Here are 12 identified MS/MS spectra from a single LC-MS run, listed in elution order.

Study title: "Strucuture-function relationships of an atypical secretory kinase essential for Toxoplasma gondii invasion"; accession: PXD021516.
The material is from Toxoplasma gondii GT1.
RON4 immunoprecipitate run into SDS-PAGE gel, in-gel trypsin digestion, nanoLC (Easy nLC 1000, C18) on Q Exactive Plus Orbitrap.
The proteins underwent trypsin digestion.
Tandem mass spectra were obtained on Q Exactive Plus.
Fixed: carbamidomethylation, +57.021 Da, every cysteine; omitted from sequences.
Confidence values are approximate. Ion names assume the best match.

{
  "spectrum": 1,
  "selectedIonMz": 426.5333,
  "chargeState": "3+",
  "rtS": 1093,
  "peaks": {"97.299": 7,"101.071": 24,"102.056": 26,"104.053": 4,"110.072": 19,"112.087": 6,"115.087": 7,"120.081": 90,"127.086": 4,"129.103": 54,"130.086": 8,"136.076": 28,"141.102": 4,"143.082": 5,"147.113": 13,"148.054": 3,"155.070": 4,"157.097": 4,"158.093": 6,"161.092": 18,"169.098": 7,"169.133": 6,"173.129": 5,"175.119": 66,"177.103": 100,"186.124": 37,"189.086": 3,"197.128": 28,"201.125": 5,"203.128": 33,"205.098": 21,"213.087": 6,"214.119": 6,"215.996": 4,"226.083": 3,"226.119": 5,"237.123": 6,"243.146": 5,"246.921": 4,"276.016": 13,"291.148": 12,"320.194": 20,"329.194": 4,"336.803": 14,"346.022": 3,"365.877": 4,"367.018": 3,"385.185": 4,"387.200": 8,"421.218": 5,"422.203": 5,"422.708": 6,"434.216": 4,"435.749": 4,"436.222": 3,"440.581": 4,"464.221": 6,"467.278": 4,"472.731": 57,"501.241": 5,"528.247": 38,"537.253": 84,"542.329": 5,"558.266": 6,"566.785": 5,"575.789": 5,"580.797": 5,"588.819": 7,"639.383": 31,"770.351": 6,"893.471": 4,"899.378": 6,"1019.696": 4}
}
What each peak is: 175.12 -> y(1) | 387.20 -> y(3) | 501.24 -> y(4) | 422.20 -> y(7)²⁺ | 472.73 -> y(8)²⁺ | 537.25 -> y(9)²⁺ | 205.10 -> b(2) | 158.09 -> y(1)-NH3 | 385.19 -> y(6)-NH3²⁺ | 464.22 -> y(8)-NH3²⁺ | 528.25 -> y(9)-H2O²⁺ | 177.10 -> a(2) | 213.09 -> PD internal | 102.06 -> immonium E | 112.09 -> immonium R-NH3 | 120.08 -> immonium F
Interpretation: GFETGRENPDR
P(correct): 99%

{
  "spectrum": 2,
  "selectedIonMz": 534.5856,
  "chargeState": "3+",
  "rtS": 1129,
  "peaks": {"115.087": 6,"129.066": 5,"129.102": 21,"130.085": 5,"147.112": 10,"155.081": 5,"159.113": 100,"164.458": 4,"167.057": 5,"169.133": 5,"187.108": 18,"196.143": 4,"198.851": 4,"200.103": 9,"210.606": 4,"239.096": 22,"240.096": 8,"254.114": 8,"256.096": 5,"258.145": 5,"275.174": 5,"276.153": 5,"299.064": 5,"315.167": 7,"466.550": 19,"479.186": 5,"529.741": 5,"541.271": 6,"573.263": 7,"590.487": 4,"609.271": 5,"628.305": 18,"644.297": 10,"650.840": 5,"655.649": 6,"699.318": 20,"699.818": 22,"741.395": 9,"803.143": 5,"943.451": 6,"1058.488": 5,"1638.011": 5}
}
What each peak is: 147.11 -> y(1) | 275.17 -> y(2) | 541.27 -> y(4) | 628.31 -> y(5) | 741.40 -> y(6) | 943.45 -> y(8) | 1058.49 -> y(9) | 529.74 -> y(9)²⁺ | 573.26 -> y(10)²⁺ | 644.30 -> y(12)²⁺ | 187.11 -> b(2) | 315.17 -> b(3) | 129.10 -> y(1)-H2O | 130.09 -> y(1)-NH3 | 258.15 -> y(2)-NH3 | 699.32 -> y(13)-H2O²⁺ | 699.82 -> y(13)-NH3²⁺ | 159.11 -> a(2) | 200.10 -> QA internal
Interpretation: SVQAASDSDLSHEQK
P(correct): 99%

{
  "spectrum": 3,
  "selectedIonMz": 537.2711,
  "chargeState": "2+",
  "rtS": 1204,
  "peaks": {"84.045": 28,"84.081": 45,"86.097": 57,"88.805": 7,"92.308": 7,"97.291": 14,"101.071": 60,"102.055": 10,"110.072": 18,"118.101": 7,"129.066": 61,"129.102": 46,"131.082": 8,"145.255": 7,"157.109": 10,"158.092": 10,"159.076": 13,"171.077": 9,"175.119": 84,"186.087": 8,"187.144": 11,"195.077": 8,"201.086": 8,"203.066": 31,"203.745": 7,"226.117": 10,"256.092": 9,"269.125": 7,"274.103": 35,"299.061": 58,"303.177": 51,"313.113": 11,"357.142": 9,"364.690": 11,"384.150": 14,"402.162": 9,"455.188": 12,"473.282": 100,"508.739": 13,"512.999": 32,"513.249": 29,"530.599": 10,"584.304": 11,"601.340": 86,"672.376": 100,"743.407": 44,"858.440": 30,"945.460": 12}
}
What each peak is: 175.12 -> y(1) | 303.18 -> y(3) | 473.28 -> y(5) | 601.34 -> y(6) | 672.38 -> y(7) | 858.44 -> y(9) | 129.07 -> b(2) | 402.16 -> b(5) | 157.11 -> y(1)-H2O | 158.09 -> y(1)-NH3 | 313.11 -> b(4)-H2O | 384.15 -> b(5)-H2O | 455.19 -> b(6)-H2O | 101.07 -> a(2) | 131.08 -> AS-CO internal | 159.08 -> AS internal | 186.09 -> QG internal | 203.07 -> SD internal | 256.09 -> ASD-H2O internal | 274.10 -> ASD internal | 84.05 -> immonium Q-NH3 | 86.10 -> immonium L/I
Interpretation: GASDAAQGIGAR
P(correct): 99%

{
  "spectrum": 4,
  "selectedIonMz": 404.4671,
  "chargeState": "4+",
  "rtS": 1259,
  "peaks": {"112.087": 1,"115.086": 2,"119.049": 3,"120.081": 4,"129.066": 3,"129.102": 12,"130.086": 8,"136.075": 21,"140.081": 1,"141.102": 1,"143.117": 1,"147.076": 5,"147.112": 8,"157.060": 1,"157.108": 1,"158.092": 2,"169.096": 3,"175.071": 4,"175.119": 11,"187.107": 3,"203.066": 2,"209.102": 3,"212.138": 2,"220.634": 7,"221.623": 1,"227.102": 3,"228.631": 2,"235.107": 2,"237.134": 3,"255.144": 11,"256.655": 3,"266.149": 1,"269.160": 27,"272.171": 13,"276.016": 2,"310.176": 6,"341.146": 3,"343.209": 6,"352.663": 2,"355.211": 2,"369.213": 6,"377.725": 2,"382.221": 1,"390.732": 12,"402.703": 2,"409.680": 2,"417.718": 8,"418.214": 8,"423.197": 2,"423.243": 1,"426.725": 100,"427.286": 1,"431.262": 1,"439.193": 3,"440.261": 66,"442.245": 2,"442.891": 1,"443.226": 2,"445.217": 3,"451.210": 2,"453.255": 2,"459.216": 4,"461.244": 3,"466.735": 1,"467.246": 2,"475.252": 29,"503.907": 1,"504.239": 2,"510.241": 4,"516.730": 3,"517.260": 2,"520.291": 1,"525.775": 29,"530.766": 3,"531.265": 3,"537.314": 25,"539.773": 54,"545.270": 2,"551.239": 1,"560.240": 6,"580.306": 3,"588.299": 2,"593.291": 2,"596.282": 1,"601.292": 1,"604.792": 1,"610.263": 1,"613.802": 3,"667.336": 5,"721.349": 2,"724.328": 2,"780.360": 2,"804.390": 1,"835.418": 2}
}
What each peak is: 175.12 -> y(1) | 272.17 -> y(2) | 343.21 -> y(3) | 440.26 -> y(4) | 220.63 -> y(4)²⁺ | 537.31 -> y(5) | 269.16 -> y(5)²⁺ | 256.66 -> b(4)²⁺ | 369.21 -> b(6)²⁺ | 426.73 -> b(7)²⁺ | 475.25 -> b(8)²⁺ | 539.77 -> b(9)²⁺ | 588.30 -> b(10)²⁺ | 157.11 -> y(1)-H2O | 158.09 -> y(1)-NH3 | 255.14 -> y(2)-NH3 | 520.29 -> y(5)-NH3 | 835.42 -> b(7)-NH3 | 417.72 -> b(7)-H2O²⁺ | 418.21 -> b(7)-NH3²⁺ | 466.74 -> b(8)-NH3²⁺ | 530.77 -> b(9)-H2O²⁺ | 531.27 -> b(9)-NH3²⁺ | 141.10 -> PA-CO internal | 169.10 -> PA internal | 227.10 -> PE internal | 266.15 -> PPA internal | 341.15 -> PQD internal | 382.22 -> QRP internal | 453.26 -> AQRP internal | 112.09 -> immonium R-NH3
Interpretation: RAQRPQDPEPPAPR
P(correct): 99%

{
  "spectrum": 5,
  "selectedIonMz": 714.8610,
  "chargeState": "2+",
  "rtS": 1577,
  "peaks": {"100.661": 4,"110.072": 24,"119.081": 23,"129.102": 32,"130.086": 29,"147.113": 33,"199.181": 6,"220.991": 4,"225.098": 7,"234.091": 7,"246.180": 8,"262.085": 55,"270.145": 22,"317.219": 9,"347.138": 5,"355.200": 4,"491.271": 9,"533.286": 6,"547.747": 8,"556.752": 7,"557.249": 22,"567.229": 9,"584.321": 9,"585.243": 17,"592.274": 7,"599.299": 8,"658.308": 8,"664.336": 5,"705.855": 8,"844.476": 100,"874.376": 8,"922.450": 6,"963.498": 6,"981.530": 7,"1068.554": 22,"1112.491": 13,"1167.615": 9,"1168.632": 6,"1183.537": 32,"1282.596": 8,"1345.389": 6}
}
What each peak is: 147.11 -> y(1) | 246.18 -> y(2) | 317.22 -> y(3) | 533.29 -> y(5) | 844.48 -> y(8) | 981.53 -> y(9) | 491.27 -> y(9)²⁺ | 1068.55 -> y(10) | 1167.62 -> y(11) | 584.32 -> y(11)²⁺ | 664.34 -> y(12)²⁺ | 262.09 -> b(2) | 585.24 -> b(5) | 1112.49 -> b(10) | 556.75 -> b(10)²⁺ | 1183.54 -> b(11) | 592.27 -> b(11)²⁺ | 1282.60 -> b(12) | 129.10 -> y(1)-H2O | 130.09 -> y(1)-NH3 | 567.23 -> b(5)-H2O | 547.75 -> b(10)-H2O²⁺ | 234.09 -> a(2) | 557.25 -> a(5) | 705.86 -> precursor-H2O²⁺ | 225.10 -> SH internal | 347.14 -> CVS internal | 599.30 -> PTLSEA internal | 110.07 -> immonium H
Interpretation: TCVSHPTLSEAVK
P(correct): 99%

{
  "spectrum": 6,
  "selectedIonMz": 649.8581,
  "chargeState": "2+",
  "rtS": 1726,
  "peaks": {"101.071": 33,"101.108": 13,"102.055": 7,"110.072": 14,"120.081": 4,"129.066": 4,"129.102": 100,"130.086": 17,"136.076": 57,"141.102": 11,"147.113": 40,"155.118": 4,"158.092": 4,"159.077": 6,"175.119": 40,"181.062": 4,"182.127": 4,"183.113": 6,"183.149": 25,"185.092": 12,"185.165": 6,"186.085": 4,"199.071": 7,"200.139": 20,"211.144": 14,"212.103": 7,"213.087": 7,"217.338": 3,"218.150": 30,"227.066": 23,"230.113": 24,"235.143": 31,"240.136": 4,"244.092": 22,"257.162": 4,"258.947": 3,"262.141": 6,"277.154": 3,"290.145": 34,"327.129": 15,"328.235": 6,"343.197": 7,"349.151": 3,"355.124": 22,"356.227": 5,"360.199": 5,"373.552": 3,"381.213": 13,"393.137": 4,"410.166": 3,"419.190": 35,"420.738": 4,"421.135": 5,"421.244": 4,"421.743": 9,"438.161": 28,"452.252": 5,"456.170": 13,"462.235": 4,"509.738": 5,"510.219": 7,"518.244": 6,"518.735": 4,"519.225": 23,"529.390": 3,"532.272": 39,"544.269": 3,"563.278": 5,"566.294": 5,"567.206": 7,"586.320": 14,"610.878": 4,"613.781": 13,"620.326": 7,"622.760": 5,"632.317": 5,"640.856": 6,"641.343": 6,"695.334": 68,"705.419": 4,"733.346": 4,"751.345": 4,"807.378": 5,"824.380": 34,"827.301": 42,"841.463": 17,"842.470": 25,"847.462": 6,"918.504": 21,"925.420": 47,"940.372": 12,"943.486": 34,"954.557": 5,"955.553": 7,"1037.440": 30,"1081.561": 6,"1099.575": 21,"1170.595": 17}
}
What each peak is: 147.11 -> y(1) | 218.15 -> y(2) | 381.21 -> y(3) | 452.25 -> y(4) | 566.29 -> y(5) | 943.49 -> y(8) | 1099.58 -> y(10) | 200.14 -> b(2) | 257.16 -> b(3) | 356.23 -> b(4) | 847.46 -> b(8) | 918.50 -> b(9) | 1081.56 -> b(10) | 129.10 -> y(1)-H2O | 130.09 -> y(1)-NH3 | 182.13 -> b(2)-H2O | 183.11 -> b(2)-NH3 | 240.14 -> b(3)-NH3 | 101.11 -> a(1) | 328.24 -> a(4) | 640.86 -> precursor-H2O²⁺ | 641.34 -> precursor-NH3²⁺ | 349.15 -> NAY internal | 462.24 -> YINA internal | 136.08 -> immonium Y
Interpretation: KAGVTYINAYAK
P(correct): 99%
Likely co-fragmented peptide: EDQTEYLEDR (2+, m/z 649.28): 175.12 -> y(1) | 290.15 -> y(2) | 419.19 -> y(3) | 532.27 -> y(4) | 695.33 -> y(5) | 824.38 -> y(6) | 925.42 -> y(7)

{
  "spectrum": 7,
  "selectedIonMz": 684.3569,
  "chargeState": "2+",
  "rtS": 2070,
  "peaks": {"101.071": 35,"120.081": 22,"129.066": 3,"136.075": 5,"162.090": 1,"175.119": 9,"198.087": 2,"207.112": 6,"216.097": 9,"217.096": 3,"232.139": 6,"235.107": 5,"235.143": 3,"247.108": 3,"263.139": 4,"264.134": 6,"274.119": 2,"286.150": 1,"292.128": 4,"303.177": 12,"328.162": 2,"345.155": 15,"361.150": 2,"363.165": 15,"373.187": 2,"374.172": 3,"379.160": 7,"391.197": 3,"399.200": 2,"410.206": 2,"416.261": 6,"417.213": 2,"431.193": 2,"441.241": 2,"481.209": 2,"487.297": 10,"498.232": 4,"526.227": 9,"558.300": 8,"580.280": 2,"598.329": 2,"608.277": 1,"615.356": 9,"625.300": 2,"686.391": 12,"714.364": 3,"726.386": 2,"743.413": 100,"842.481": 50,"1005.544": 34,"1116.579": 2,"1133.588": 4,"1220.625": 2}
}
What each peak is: 175.12 -> y(1) | 232.14 -> y(2) | 303.18 -> y(3) | 416.26 -> y(4) | 487.30 -> y(5) | 615.36 -> y(6) | 686.39 -> y(7) | 743.41 -> y(8) | 842.48 -> y(9) | 1005.54 -> y(10) | 1220.63 -> y(12) | 235.11 -> b(2) | 363.17 -> b(3) | 526.23 -> b(4) | 625.30 -> b(5) | 286.15 -> y(3)-NH3 | 598.33 -> y(6)-NH3 | 726.39 -> y(8)-NH3 | 1116.58 -> y(11)-NH3 | 217.10 -> b(2)-H2O | 345.16 -> b(3)-H2O | 207.11 -> a(2) | 498.23 -> a(4) | 129.07 -> GA internal | 198.09 -> SQ-H2O internal | 216.10 -> SQ internal | 235.14 -> YV-CO internal | 263.14 -> YV internal | 264.13 -> QY-CO internal | 292.13 -> QY internal | 328.16 -> GAQA internal | 361.15 -> SQY-H2O internal | 379.16 -> SQY internal | 391.20 -> QYV internal | 101.07 -> immonium Q | 120.08 -> immonium F | 136.08 -> immonium Y
Interpretation: FSQYVGAQAIAGR
P(correct): 99%

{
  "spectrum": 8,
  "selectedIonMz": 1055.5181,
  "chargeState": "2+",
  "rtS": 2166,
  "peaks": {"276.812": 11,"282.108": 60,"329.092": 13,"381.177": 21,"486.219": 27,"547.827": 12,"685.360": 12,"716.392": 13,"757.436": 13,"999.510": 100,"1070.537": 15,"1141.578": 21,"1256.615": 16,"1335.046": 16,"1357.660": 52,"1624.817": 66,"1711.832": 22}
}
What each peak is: 716.39 -> y(8) | 999.51 -> y(11) | 1070.54 -> y(12) | 1141.58 -> y(13) | 1256.62 -> y(14) | 1357.66 -> y(15) | 1624.82 -> y(18) | 1711.83 -> y(19) | 486.22 -> b(5) | 282.11 -> b(3)-H2O | 381.18 -> b(4)-H2O
Interpretation: DPSVSPAVTDAAPGEAEGVAAAK
P(correct): 90%

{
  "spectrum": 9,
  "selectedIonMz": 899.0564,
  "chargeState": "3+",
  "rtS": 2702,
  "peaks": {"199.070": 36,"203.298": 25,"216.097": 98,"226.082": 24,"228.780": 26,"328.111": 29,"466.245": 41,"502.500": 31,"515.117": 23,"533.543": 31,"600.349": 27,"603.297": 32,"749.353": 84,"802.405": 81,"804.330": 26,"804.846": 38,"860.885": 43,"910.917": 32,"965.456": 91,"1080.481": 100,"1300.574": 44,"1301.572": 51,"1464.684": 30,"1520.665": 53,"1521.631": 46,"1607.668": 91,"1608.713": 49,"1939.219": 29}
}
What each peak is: 466.25 -> y(4) | 603.30 -> y(5) | 802.41 -> y(8) | 965.46 -> y(9) | 1080.48 -> y(10) | 1300.57 -> y(12) | 1520.67 -> y(14) | 1607.67 -> y(15) | 860.89 -> y(16)²⁺ | 216.10 -> b(2) | 199.07 -> b(2)-NH3 | 328.11 -> b(3)-NH3 | 1301.57 -> b(24)-H2O²⁺
Interpretation: TNESEDDALLSGYGYDYGAAHSFRG
P(correct): 90%

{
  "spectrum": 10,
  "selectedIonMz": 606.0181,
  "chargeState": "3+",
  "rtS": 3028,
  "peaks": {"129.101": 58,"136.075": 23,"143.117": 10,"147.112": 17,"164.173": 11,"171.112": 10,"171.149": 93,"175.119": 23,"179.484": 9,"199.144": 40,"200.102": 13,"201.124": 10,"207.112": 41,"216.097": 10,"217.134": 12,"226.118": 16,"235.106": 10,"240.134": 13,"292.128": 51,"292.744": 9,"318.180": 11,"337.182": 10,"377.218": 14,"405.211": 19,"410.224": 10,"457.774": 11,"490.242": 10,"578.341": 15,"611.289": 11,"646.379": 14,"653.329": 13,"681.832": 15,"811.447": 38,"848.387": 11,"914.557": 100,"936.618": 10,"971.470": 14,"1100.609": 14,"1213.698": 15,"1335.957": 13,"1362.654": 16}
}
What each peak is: 147.11 -> y(1) | 914.56 -> y(8) | 457.77 -> y(8)²⁺ | 1100.61 -> y(10) | 1213.70 -> y(11) | 199.14 -> b(2) | 129.10 -> y(1)-H2O | 171.15 -> a(2) | 292.13 -> SFG internal | 318.18 -> FGI internal | 405.21 -> SFGI internal
Interpretation: VVSFGIIADPQLGMLKK
P(correct): 90%

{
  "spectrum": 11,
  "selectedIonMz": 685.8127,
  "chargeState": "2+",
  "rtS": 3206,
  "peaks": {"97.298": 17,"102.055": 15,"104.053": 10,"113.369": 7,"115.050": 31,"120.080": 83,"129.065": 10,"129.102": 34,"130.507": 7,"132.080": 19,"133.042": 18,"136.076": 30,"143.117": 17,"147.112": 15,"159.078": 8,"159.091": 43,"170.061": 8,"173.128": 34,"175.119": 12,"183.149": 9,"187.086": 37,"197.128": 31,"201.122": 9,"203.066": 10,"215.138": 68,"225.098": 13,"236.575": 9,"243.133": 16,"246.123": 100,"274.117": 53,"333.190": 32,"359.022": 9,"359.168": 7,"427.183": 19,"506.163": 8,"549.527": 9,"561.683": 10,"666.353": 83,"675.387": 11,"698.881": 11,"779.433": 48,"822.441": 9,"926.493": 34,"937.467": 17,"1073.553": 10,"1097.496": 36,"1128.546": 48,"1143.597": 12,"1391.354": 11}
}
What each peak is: 147.11 -> y(1) | 333.19 -> y(2) | 675.39 -> y(5) | 822.44 -> y(6) | 937.47 -> y(7) | 1097.50 -> y(8) | 274.12 -> b(2) | 129.10 -> y(1)-H2O | 246.12 -> a(2) | 120.08 -> immonium F | 133.04 -> immonium C(cam) | 159.09 -> immonium W
Interpretation: SWCDFTQIWK
P(correct): 99%

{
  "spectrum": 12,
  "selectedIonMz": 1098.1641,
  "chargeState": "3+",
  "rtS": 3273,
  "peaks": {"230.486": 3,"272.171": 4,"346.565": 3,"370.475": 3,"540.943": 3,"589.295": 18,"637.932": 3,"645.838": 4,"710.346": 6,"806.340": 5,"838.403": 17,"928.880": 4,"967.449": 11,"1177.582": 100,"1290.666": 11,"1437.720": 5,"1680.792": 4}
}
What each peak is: 272.17 -> y(2) | 710.35 -> y(6) | 838.40 -> y(8) | 967.45 -> y(9) | 1177.58 -> y(11) | 589.30 -> y(11)²⁺ | 1290.67 -> y(12) | 645.84 -> y(12)²⁺
Interpretation: EHPDMTIECVDDGLGGEFLPLEGATSSYPR
P(correct): 90%